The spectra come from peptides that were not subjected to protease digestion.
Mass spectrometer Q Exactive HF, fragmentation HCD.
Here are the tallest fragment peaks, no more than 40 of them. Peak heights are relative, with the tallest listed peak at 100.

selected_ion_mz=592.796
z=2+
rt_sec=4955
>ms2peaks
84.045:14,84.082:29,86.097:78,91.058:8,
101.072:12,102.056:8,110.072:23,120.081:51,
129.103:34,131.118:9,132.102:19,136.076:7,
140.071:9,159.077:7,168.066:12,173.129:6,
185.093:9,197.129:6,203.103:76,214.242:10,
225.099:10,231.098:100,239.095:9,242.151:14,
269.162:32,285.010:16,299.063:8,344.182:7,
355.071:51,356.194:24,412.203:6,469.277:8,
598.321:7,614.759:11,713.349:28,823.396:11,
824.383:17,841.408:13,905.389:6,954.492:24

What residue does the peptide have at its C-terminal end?
Leucine or isoleucine, i.e. L/I.

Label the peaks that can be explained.
b2 231.098 | imm(L/I) 86.097 | a2 203.103 | y2 269.162 | y6 713.349 | y8 954.492 | y3 356.194 | imm(H) 110.072 | y1 132.102 | y7-NH3 824.383 | int(LQ) 242.151 | imm(E-H2O) 84.045 | y7 841.408 | imm(Q) 101.072 | y7-H2O 823.396 | int(SH) 225.099 | imm(E) 102.056 | y4 469.277 | b3 344.182 | y5 598.321 | y7-H2O²⁺ 412.203

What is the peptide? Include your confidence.
TELQDELSHL (confident)

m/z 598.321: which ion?
m/z 598.321 is identified as y5, representing the last 5 residues (ELSHL), charge 1+.

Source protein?
Mitochondrial fission regulator 1-like (MTFR1L, Q9H019), residues 129 to 138.